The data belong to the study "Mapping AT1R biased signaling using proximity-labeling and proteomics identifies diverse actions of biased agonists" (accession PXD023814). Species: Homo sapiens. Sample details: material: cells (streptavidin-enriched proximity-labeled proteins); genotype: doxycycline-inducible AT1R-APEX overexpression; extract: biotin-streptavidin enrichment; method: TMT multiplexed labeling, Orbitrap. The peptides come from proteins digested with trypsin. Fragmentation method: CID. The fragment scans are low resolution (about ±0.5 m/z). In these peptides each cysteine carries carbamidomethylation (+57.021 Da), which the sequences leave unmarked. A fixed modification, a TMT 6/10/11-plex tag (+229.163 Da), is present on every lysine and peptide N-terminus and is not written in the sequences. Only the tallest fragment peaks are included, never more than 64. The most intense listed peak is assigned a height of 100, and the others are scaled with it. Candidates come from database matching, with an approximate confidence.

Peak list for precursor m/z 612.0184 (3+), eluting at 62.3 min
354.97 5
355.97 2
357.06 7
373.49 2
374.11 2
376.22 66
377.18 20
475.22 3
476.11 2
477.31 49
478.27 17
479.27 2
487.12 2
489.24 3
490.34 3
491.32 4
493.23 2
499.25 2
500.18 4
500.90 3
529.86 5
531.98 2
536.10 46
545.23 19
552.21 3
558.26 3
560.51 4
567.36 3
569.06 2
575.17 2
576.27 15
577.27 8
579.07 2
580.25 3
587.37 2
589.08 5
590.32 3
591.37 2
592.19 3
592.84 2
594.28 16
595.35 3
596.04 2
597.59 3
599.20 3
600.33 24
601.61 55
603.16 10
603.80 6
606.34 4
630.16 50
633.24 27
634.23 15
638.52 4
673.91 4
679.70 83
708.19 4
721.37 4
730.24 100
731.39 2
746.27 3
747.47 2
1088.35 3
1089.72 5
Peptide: MTPEDLTAIGVTK (confidence 85%)
PTMs: only the fixed ones
Error: +0.6 ppm
Measured neutral mass: 1833.033 Da
Residues whose order the peaks leave open: M1-A8
Peak labels: 376.22: y1 | 477.31: y2 | 576.27: y3 | 633.24: y4 | 1088.35: b8 | 545.23: b8++ | 601.61: b9++ | 630.16: b10++ | 679.70: b11++ | 730.24: b12++ | 558.26: y3-H2O | 536.10: b8-H2O++ | 377.18: y1 M+1 | 478.27: y2 M+1 | 577.27: y3 M+1